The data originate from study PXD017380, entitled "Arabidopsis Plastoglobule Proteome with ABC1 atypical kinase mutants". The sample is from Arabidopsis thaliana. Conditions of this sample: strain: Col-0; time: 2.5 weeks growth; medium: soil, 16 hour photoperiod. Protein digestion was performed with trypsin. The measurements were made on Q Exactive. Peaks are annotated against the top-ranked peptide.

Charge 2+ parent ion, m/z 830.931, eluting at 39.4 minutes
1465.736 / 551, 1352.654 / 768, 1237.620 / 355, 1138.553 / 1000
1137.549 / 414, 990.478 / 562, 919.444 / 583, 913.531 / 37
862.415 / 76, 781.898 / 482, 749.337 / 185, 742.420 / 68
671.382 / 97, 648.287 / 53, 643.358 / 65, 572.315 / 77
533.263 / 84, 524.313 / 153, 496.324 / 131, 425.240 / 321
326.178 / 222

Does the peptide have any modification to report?
No.

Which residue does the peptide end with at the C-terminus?
Lysine, K.

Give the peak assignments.
y5 (533.263) | y6 +D (648.287) | y7 +T (749.337) | y8 +I (862.415) | y9 +G (919.444) | y10 +A (990.478) | y11 +F (1137.549) | b4 (425.240) | b5 +V (524.313) | b6 +F (671.382) | b7 +A (742.420) | int PIDVF (572.315)

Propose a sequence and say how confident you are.
1. VPIDVFAGITDEDAAK (0.99)

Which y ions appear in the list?
y5, y6, y7, y8, y9, y10 and y11.